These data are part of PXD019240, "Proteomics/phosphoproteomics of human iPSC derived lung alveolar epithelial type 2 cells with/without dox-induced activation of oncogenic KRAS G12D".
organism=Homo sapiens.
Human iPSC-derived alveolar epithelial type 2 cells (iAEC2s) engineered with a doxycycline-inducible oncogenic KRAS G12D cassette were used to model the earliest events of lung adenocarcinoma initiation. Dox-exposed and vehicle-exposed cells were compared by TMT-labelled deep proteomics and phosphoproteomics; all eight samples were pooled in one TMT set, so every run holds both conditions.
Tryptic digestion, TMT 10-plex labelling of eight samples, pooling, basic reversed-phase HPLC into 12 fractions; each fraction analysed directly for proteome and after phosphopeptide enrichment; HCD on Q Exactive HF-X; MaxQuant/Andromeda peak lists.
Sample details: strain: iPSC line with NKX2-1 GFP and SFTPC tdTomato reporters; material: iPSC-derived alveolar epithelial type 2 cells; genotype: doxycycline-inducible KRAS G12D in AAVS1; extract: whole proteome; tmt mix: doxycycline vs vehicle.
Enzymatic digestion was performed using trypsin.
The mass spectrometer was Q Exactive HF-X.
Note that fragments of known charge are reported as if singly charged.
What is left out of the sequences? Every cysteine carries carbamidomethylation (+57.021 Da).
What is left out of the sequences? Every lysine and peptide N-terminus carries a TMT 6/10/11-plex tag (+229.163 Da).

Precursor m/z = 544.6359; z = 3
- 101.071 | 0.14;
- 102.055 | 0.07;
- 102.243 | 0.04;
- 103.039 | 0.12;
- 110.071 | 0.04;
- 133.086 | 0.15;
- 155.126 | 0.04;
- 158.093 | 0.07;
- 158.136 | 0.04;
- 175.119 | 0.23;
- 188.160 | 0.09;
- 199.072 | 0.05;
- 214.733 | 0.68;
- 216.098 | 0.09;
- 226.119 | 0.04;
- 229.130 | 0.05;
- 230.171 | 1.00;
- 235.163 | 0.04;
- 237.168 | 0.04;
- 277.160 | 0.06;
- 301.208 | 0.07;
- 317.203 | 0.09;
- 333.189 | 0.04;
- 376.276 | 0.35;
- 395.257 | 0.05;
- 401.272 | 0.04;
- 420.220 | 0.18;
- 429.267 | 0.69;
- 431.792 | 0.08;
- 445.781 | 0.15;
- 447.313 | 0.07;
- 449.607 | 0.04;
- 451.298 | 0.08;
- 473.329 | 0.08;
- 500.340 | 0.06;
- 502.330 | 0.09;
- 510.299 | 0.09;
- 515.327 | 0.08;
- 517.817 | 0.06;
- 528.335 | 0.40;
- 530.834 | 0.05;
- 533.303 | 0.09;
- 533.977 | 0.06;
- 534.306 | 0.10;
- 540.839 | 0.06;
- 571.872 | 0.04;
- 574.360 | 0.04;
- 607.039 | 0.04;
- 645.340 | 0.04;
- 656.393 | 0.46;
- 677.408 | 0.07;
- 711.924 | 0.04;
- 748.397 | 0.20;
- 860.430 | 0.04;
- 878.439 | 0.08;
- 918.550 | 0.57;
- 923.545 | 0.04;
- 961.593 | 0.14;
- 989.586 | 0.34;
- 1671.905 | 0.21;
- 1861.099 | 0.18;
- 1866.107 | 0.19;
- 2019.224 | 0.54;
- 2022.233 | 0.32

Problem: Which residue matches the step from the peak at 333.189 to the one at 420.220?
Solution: The gap is 87.031, which matches serine (S), residue mass 87.032.

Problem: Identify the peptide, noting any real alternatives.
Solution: AQVQVESQLSSAR
Certainty: secure

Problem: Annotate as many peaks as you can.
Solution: 101.071: imm. Q, 102.055: imm. E, 158.093: y1-NH3, 175.119: y1, 229.130: y2-NH3, 230.171: cleaved tag, 301.208: b1, 333.189: y3, 401.272: a2, 420.220: y4, 429.267: b2, 500.340: a3, 528.335: b3, 533.303: y5, 656.393: b4, 748.397: y7

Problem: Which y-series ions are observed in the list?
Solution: y1, y3, y4, y5 and y7.

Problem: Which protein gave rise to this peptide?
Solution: Thioredoxin domain-containing protein 11 (TXNDC11, Q6PKC3), residues 847 to 859.